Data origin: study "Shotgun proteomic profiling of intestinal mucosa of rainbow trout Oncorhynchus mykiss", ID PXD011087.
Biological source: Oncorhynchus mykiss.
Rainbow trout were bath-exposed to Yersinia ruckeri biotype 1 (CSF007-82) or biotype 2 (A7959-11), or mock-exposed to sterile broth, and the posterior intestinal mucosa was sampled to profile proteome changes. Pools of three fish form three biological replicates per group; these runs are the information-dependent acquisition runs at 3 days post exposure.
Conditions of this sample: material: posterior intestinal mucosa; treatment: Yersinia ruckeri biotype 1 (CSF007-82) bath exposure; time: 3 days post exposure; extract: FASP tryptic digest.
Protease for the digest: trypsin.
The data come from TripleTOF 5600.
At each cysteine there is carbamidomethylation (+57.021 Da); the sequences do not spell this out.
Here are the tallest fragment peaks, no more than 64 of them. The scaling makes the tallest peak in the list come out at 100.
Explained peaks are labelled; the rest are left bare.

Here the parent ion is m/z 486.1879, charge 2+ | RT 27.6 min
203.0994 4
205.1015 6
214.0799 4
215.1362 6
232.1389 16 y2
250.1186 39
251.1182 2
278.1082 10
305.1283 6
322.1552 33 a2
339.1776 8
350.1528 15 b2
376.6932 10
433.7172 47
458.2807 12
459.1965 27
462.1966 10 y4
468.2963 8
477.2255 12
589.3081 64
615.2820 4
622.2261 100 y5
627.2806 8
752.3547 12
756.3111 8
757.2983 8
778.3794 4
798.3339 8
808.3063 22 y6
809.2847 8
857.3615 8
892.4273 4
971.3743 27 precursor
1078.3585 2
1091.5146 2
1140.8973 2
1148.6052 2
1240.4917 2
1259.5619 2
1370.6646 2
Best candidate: YWCDDGR [95%]
Calculated monoisotopic mass: 970.3603 Da; Error: +1.0 ppm; Bond coverage: 4 of 6; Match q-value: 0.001; Measured neutral mass: 970.361 Da; Residues whose order the peaks leave open: G6-R7